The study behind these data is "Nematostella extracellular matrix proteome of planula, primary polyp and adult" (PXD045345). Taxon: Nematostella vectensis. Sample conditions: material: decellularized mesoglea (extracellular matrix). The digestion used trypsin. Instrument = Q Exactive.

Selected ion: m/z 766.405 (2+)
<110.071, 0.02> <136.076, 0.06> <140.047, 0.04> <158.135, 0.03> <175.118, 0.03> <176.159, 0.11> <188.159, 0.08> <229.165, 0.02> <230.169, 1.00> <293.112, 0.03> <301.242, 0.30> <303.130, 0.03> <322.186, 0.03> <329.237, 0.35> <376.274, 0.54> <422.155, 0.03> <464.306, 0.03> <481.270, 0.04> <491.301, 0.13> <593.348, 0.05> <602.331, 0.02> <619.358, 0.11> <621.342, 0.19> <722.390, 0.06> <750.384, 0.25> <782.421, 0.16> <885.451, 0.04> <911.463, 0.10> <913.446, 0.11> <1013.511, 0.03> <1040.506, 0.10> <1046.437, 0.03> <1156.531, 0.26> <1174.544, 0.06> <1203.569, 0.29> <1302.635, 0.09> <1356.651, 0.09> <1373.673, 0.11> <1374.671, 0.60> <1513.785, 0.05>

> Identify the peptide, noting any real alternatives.
#1 (tmt)-VYEEYQDK(tmt) | very high

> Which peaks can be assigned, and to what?
376.274: y1+
491.301: y2+
619.358: y3+
782.421: y4+
911.463: y5+
1040.506: y6+
1203.569: y7+
329.237: b1+
621.342: b3+
750.384: b4+
913.446: b5+
1156.531: b7+
602.331: y3-NH3+
301.242: a1+
464.306: a2+
593.348: a3+
722.390: a4+
885.451: a5+
293.112: int YE
422.155: int YEE
136.076: Y immonium
230.169: intact tag

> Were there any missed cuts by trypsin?
No missed cleavages.

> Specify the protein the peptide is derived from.
Reticulon-like protein (NEMVEDRAFT_v1g139520, A7SZV0), residues 152 to 159.

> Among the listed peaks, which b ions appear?
b1, b3, b4, b5 and b7.

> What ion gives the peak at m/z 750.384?
The identity of the m/z 750.384 peak is b4+: the first 4 residues (VYEE), charge 1+.